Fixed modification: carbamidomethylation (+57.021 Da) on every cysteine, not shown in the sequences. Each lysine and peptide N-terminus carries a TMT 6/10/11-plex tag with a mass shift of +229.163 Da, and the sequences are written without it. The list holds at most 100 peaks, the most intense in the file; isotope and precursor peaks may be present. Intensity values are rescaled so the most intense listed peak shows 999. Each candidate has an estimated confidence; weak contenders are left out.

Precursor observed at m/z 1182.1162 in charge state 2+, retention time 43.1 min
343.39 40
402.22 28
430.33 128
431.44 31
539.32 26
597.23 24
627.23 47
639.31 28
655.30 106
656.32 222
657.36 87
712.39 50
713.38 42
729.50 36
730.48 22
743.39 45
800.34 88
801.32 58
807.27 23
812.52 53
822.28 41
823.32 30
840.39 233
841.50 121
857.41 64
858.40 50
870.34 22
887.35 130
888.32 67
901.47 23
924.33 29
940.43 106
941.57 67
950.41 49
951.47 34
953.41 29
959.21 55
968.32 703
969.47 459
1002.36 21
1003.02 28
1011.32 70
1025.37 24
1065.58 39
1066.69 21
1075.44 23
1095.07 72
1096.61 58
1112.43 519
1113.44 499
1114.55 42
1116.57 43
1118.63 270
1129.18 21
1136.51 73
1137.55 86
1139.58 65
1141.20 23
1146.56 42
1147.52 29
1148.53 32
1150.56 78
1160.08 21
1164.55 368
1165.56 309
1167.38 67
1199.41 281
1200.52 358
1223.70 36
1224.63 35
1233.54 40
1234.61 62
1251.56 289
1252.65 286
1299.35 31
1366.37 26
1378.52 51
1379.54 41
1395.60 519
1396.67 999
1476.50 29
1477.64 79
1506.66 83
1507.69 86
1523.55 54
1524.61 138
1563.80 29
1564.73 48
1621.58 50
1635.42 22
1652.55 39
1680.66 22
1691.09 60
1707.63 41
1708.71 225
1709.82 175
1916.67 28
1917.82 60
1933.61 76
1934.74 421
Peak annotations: 402.22 a2, 430.33 b2, 431.44 b2 13C, 627.23 a4, 639.31 y5-NH3, 655.30 b4, 656.32 y5, 657.36 y5 13C, 712.39 b5, 743.39 y6, 800.34 y7, 801.32 y7 13C, 822.28 b6-H2O, 840.39 b6, 841.50 b6 13C, 870.34 y8-NH3, 887.35 y8, 888.32 y8 13C, 940.43 a7, 950.41 b7-H2O, 968.32 b7, 969.47 b7 13C, 1065.58 b8, 1066.69 b8 13C, 1112.43 y10, 1136.51 a9, 1146.56 b9-H2O, 1164.55 b9, 1165.56 b9 13C, 1199.41 y11, 1233.54 b10-H2O, 1234.61 b10-NH3, 1251.56 b10, 1252.65 b10 13C, 1378.52 y13-NH3, 1379.54 y13-NH3 13C, 1395.60 y13, 1506.66 y14-NH3, 1507.69 y14-NH3 13C, 1563.80 b13, 1708.71 y16, 1709.82 y16 13C
Putative IDs:
* LSPQGQQPVSPQSGSPQQQR: firm, 99%
Chemical formula: C96[13C]4H164N31[15N]O34
Matched intensity: 57%
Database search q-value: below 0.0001
Protein's organism: Mus musculus
Measured neutral mass: 2362.218 Da
Residues whose order the peaks leave open: L1-S2, P3-Q4, P11-Q12, P16-R20

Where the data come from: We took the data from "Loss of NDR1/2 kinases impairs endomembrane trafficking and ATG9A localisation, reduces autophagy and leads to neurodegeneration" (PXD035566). Organism of origin: Mus musculus. Protease used: trypsin. Spectra were recorded on Orbitrap Eclipse using CID fragmentation. The fragment scans are low resolution (about ±0.5 m/z).